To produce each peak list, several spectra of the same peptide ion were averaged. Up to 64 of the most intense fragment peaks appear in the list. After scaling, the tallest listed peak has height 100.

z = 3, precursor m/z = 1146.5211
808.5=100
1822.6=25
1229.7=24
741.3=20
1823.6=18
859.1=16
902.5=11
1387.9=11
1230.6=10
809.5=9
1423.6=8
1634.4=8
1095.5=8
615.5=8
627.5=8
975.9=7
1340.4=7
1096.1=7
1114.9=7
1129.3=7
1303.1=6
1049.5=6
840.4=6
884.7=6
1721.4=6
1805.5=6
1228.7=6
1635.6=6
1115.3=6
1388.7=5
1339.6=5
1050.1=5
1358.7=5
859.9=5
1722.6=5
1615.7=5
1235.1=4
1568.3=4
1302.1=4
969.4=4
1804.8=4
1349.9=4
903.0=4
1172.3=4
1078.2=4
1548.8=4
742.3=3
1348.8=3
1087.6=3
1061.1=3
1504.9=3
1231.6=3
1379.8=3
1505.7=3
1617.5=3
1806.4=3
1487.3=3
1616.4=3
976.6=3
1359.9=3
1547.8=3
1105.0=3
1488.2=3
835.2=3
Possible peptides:
  NDLSYAGNFLNMM(+15.99)FSTPC(+57.02)EPYEVNPILER | 0.60
  NDLSYAGNFLNM(+15.99)MFSTPC(+57.02)EPYEVNPILER | 0.40
Protein match: Citrate synthase (gltA, P0ABH7) | Taxon: Escherichia coli
Fragment ions, taking the likeliest candidate:
741.3 → y6
742.3 → y6 isotope
808.5 → y13++
835.2 → b8
840.4 → y7
859.1 → y14++
902.5 → y15++
969.4 → y8
975.9 → y16++
1049.5 → y17++
1095.5 → b10
1105.0 → b19++
1114.9 → y18++
1228.7 → y20++
1229.7 → y10
1230.6 → y10 isotope
1235.1 → b21++
1302.1 → y21++
1358.7 → y11
1387.9 → y23++
1423.6 → y24++
1615.7 → y13
1634.4 → b14
1635.6 → b14 isotope
1822.6 → b16
1823.6 → b16 isotope

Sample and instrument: Biological source: Escherichia coli. Peptide fragmentation: CID. Fragment tolerance: 0.5 m/z.